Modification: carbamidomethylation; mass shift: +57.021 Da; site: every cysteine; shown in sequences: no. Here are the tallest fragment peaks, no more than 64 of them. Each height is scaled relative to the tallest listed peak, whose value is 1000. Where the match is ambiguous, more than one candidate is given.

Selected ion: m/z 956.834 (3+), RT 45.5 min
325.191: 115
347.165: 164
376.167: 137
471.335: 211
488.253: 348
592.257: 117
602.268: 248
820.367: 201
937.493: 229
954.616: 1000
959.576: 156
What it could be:
1) INPYMSNPCHIELILSEKEEPVKK - possible, 60%
2) other - possible, 40%
Peak assignments:
mz,ion
325.191,b3
471.335,y4
488.253,b4
602.268,b5-NH3
820.367,b7

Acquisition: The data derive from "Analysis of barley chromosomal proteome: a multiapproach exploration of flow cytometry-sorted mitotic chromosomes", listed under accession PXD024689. The sample comes from Hordeum vulgare. Sample conditions: strain: Morex. Digestion protease: trypsin. The mass spectrometer was maXis.